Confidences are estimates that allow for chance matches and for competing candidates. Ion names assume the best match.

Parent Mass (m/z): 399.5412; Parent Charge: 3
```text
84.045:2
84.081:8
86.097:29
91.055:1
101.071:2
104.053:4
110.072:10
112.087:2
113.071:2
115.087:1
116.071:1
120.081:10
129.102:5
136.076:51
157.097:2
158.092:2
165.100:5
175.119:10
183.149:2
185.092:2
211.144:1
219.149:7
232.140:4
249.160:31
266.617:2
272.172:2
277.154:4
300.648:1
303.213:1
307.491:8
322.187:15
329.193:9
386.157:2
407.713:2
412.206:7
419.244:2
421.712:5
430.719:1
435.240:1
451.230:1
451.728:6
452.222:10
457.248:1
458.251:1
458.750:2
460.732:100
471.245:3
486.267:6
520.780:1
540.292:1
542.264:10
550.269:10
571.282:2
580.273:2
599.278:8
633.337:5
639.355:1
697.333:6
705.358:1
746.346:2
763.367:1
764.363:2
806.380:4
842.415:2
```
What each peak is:
175.119 → y1
322.187 → y2
451.230 → y3
580.273 → y4
412.206 → y6++
460.732 → y7++
307.491 → y7+++
542.264 → y8++
277.154 → b2
158.092 → y1-NH3
806.380 → y6-NH3
451.728 → y7-H2O++
452.222 → y7-NH3++
249.160 → a2
157.097 → internal PS-CO
185.092 → internal PS
599.278 → internal PSREE
746.346 → internal PSREEF
84.045 → imm. E-H2O
86.097 → imm. L/I
112.087 → imm. R-NH3
120.081 → imm. F
136.076 → imm. Y
Candidate: LYPSREEFR
Match confidence: very high, 99%
Formula: C54H81N15O16
Calculated monoisotopic mass: 1195.5986 Da
Share of listed intensity explained: 72%

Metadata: Sample from Homo sapiens. Recorded for this sample: strain: HEK293T; material: cells. These are HCD spectra.